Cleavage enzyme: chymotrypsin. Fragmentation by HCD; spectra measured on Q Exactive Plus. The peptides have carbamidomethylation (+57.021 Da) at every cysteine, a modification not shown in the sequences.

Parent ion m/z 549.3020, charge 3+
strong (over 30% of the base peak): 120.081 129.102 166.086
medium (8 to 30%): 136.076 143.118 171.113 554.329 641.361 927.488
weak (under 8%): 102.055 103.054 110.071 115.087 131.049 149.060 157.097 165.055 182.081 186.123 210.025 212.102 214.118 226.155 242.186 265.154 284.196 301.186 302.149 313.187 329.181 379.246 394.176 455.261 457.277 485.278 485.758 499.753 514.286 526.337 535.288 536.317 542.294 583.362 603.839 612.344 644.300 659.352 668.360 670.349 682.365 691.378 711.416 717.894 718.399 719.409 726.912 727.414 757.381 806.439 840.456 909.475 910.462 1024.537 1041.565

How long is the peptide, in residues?
It contains 16 residues.

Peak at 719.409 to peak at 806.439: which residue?
A difference of 87.030 is observed; it matches serine (S), residue mass 87.032.

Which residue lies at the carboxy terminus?
Phenylalanine (F).

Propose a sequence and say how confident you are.
VAIKGNQESPKATGVF (near certain, 99%)

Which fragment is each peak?
imm. F 120.081, y1 166.086, int(GV-CO) 129.102, int(PKATGV) 554.329, b2 171.113, b9 927.488, a2 143.118, int(PKATG) 455.261, b14++ 691.378, b5-H2O++ 226.155, y7 719.409, b8 840.456, int(ATGV) 329.181, int(IK) 242.186, b7 711.416, b14-H2O++ 682.365, int(KAT) 301.186, imm. E 102.055, y8 806.439, b9-NH3 910.462, b12++ 612.344, int(GV) 157.097, b3 284.196, b6 583.362, b9-H2O 909.475, int(SPK) 313.187, y2 265.154, int(KG) 186.123, b10 1024.537

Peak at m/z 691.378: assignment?
m/z 691.378 = b14++; the first 14 residues (VAIKGNQESPKATG), charge 2+.

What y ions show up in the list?
y1, y2, y7 and y8.

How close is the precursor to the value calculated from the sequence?
Expected m/z 549.3018; deviation +0.4 ppm.